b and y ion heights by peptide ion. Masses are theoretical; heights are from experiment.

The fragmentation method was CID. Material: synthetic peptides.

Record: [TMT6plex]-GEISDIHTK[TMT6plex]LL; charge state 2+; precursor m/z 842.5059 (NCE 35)
287.192 2 b1
416.234 19 b2
420.779 2 y5++
529.318 11 b3
534.834 1 y7++
541.788 2 b8++
578.350 2 y8++
602.444 19 y3
616.350 9 b4
634.892 4 y9++
699.414 9 y10++
703.492 24 y4
720.417 43 b9++
731.377 100 b5
776.959 82 b10++
844.461 4 b6
953.635 58 y6
981.520 15 b7
1068.661 7 y7
1082.568 5 b8
1155.693 16 y8
1268.778 12 y9
1397.820 2 y10

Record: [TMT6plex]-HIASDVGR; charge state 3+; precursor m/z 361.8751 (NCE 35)
175.119 4 y1
184.118 3 b1++
232.140 8 y2
240.660 52 b2++
267.138 4 y5++
276.179 86 b3++
302.656 5 y6++
319.695 14 b4++
331.209 26 y3
367.229 77 b1
377.208 20 b5++
426.742 3 b6++
446.236 20 y4
455.253 3 b7++
480.313 28 b2
533.268 100 y5
551.350 4 b3
604.305 26 y6
753.409 1 b5

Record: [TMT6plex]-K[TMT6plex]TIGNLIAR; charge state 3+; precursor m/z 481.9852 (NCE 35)
175.119 18 y1
246.156 2 y2
294.218 9 b1++
344.742 14 b2++
359.240 4 y3
378.740 3 y7++
401.284 17 b3++
429.794 11 b4++
472.324 21 y4
486.816 29 b5++
543.358 79 b6++
586.367 12 y5
587.428 4 b1
599.900 48 b7++
635.418 51 b8++
643.389 100 y6
756.473 3 y7
857.520 7 y8
858.581 2 b4

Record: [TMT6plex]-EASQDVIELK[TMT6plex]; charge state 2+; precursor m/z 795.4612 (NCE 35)
359.213 21 b1
376.276 27 y1
430.250 12 b2
473.295 2 y6++
489.360 42 y2
517.282 8 b3
618.402 38 y3
645.341 13 b4
731.486 34 y4
760.367 100 b5
830.555 75 y5
859.436 34 b6
945.582 17 y6
972.520 27 b7
1073.640 7 y7
1101.562 40 b8
1160.672 24 y8
1214.647 23 b9
1231.710 24 y9

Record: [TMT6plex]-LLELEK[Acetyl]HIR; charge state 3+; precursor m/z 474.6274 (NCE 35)
175.119 20 y1
213.135 14 y3++
288.203 35 y2
298.187 44 y4++
343.254 15 b1
362.709 8 y5++
419.251 67 y6++
425.262 68 y3
456.338 57 b2
483.772 1 y7++
499.310 3 b6++
540.314 2 y8++
567.840 36 b7++
585.381 100 b3
595.367 56 y4
624.382 26 b8++
698.465 32 b4
724.410 29 y5
827.508 21 b5
837.494 7 y6

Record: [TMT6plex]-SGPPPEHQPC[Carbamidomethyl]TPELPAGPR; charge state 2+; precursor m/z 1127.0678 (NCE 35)
374.224 4 b2
471.276 3 b3
497.283 11 y5
568.329 1 b4
610.367 22 y6
794.425 22 b6
822.388 2 b13++
836.462 23 y8
843.407 3 y15++
878.930 3 b14++
891.933 14 y16++
931.484 30 b7
937.510 5 y9
940.460 36 y17++
968.970 28 y18++
991.486 2 b17++
1040.012 3 b18++
1059.542 58 b8
1097.541 5 y10
1194.594 100 y11
1316.625 2 b10
1322.652 15 y12
1417.673 5 b11
1459.711 31 y13
1588.754 1 y14
1643.769 16 b13
1685.806 8 y15
1756.853 10 b14
1782.859 8 y16
1879.912 4 y17
1924.943 1 b16
1936.933 3 y18

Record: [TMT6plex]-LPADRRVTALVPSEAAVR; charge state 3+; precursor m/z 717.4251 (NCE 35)
343.254 14 b1
416.262 18 y4
440.307 3 b2
469.790 2 b6++
511.344 2 b3
519.325 1 b7++
605.367 2 b9++
626.371 56 b4
632.336 2 y6
661.909 4 b10++
684.902 24 y13++
729.389 11 y7
762.952 100 y14++
782.472 1 b5
803.486 10 b13++
828.457 3 y8
868.007 15 b14++
903.525 3 b15++
904.510 14 y17++
939.044 9 b16++
941.541 4 y9
988.578 29 b17++
1012.579 3 y10
1113.626 3 y11
1212.695 4 y12

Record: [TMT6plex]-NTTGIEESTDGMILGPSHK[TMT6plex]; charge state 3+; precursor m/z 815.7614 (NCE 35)
257.171 4 y2++
300.687 2 y3++
344.213 4 b1
349.213 11 y4++
376.276 18 y1
377.724 25 y5++
434.266 17 y6++
445.261 4 b2
490.808 12 y7++
513.335 14 y2
546.308 6 b3
556.328 2 y8++
584.839 23 y9++
600.367 7 y3
603.330 6 b4
642.353 3 y10++
692.876 3 y11++
697.419 56 y4
716.414 37 b5
736.392 7 y12++
754.441 100 y5
800.914 8 y13++
845.457 21 b6
865.435 4 y14++
867.525 54 y6
950.488 2 y16++
974.499 26 b7
980.609 12 y7
1001.012 2 y17++
1035.504 5 b18++
1051.536 2 y18++
1061.531 8 b8
1111.650 2 y8
1162.579 2 b9
1168.671 3 y9
1277.606 15 b10
1283.698 1 y10
1334.627 10 b11
1465.668 12 b12
1471.778 1 y12
1578.752 8 b13
1691.836 7 b14
1748.857 5 b15

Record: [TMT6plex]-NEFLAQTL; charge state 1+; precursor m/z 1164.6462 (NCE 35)
344.213 3 b1
473.256 19 b2
620.324 41 b3
733.408 62 b4
804.445 66 b5
821.440 14 y7
932.504 100 b6
1033.552 56 b7

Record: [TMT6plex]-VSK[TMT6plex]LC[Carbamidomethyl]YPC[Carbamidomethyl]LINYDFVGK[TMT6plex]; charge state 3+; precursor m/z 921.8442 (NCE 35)
329.239 4 b1
376.276 12 y1
387.268 3 b3++
416.271 1 b2
433.297 31 y2
443.810 4 b4++
523.825 22 b5++
532.366 17 y3
536.287 2 y7++
605.357 37 b6++
649.371 1 y9++
653.883 6 b7++
679.434 50 y4
729.387 2 y10++
733.899 93 b8++
773.529 6 b3
777.913 13 y11++
790.441 100 b9++
794.461 46 y5
846.983 77 b10++
859.445 7 y12++
886.613 10 b4
904.004 59 b11++
939.460 2 y13++
957.524 27 y6
985.536 33 b12++
996.002 1 y14++
1043.049 84 b13++
1046.643 8 b5
1071.567 57 y7
1116.583 19 b14++
1166.118 15 b15++
1174.631 5 y15++
1184.651 24 y8
1194.628 10 b16++
1209.707 30 b6
1218.147 17 y16++
1297.735 9 y9
1306.759 3 b7
1457.766 4 y10
1466.790 4 b8
1554.819 14 y11
1579.874 4 b9
1692.958 2 b10
1717.882 1 y12

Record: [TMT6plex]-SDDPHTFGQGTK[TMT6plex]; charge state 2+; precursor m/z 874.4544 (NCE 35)
376.276 12 y1
432.229 8 b2
433.750 18 y6++
534.345 1 y3
547.256 100 b3
552.804 1 y8++
601.330 3 y9++
644.309 4 b4
658.843 6 y10++
686.820 2 b11++
716.357 7 y11++
719.425 2 y5
781.368 32 b5
866.493 75 y6
967.541 33 y7
1029.484 2 b7
1086.505 1 b8
1104.600 3 y8
1201.653 68 y9
1316.680 15 y10
1372.633 5 b11

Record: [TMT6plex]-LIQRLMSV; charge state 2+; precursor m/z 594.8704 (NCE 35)
205.118 14 y2
343.254 43 b1
370.753 64 b4++
427.295 21 b5++
456.338 43 b2
492.815 71 b6++
536.331 100 b7++
584.397 14 b3
605.344 7 y5
733.403 29 y6
846.487 71 y7
984.623 7 b6

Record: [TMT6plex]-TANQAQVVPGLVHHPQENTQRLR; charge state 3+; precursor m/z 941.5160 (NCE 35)
331.218 9 b1
402.255 9 b2
444.304 5 y3
516.298 12 b3
571.307 28 y9++
572.363 12 y4
639.837 33 y10++
644.357 28 b4
673.410 5 y5
708.366 28 y11++
715.394 21 b5
757.900 7 y12++
772.941 42 b13++
787.453 28 y6
814.442 9 y13++
841.470 49 b14++
842.953 9 y14++
843.452 51 b6
889.997 70 b15++
891.480 100 y15++
916.496 26 y7
990.548 30 y17++
1018.547 28 b17++
1041.589 91 b8
1054.577 19 y18++
1075.569 2 b18++
1090.096 56 y19++
1126.093 23 b19++
1138.642 2 b9
1141.607 26 y9
1154.125 14 y20++
1195.663 5 b10
1211.146 58 y21++
1246.665 65 y22++
1268.172 16 b21++
1278.666 12 y10
1308.747 23 b11
1324.715 53 b22++
1407.816 30 b12
1415.725 5 y11
1544.875 9 b13
1681.934 5 b14
1781.952 5 y15

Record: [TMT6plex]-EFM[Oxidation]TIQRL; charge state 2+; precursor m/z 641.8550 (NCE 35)
288.203 5 y2
359.213 43 b1
416.262 8 y3
506.281 16 b2
529.346 14 y4
576.308 100 b7++
630.393 8 y5
653.317 8 b3
754.364 19 b4
777.429 8 y6
867.448 35 b5
924.497 27 y7
995.507 19 b6